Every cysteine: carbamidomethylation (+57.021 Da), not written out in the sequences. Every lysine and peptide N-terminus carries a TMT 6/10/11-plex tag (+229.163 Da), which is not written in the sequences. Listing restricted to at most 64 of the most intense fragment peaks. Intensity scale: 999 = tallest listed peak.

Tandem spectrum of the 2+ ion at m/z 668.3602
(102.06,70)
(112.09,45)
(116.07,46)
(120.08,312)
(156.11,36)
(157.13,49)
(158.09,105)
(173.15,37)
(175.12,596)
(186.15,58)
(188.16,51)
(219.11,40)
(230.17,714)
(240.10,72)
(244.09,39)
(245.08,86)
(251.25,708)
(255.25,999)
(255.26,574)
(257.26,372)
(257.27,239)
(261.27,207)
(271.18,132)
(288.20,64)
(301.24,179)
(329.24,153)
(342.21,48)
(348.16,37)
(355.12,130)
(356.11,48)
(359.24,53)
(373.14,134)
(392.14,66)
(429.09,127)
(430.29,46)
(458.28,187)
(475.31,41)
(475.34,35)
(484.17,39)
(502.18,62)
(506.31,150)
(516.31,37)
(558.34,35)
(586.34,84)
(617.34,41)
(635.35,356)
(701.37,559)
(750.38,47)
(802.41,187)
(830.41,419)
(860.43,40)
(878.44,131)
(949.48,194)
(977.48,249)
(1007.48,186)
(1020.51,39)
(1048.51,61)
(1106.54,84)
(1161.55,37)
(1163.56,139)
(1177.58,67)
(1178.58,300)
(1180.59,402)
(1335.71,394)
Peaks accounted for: 175.12 [y1 +R], 288.20 [y2 +L], 359.24 [y3 +A], 506.31 [y4 +F], 635.35 [y5 +E], 750.38 [y6 +D], 878.44 [y7 +Q], 1007.48 [y8 +E], 329.24 [b1 +V], 458.28 [b2 +E], 586.34 [b3 +Q], 701.37 [b4 +D], 830.41 [b5 +E], 977.48 [b6 +F], 1048.51 [b7 +A], 158.09 [y1-NH3], 271.18 [y2-NH3], 342.21 [y3-NH3], 617.34 [y5-H2O], 860.43 [y7-H2O], 301.24 [a1], 430.29 [a2], 558.34 [a3], 802.41 [a5], 949.48 [a6], 1335.71 [precursor], 348.16 [int. EFA], 355.12 [int. EQD-H2O], 373.14 [int. EQD], 392.14 [int. DEF], 502.18 [int. EQDE], 102.06 [imm E], 112.09 [imm R-NH3], 120.08 [imm F], 230.17 [intact tag]
Best match: VEQDEFALR
P(correct): 0.99
Modified residues: only the fixed ones; Chemical formula: C56[13C]4H95N14[15N]O19; Precursor mass error: +1.9 ppm; Matched intensity: 56%; Backbone bonds with an ion: 8 of 8; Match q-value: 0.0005; Species: Cyprinodon variegatus; Neutral mass: 1334.706 Da; Order not shown by the fragments: none

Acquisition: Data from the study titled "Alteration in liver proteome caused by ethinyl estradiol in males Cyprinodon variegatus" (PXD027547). The sample was taken from Cyprinodon variegatus. Conditions of this sample: run type: fraction series; material: liver; sex: male; TMT mix: 5 ethinyl estradiol 100 ng/L pools and 5 solvent control (DMSO) pools; time: 7 days exposure. The proteins had been digested by trypsin. Tandem mass spectra were obtained on LTQ Orbitrap Elite.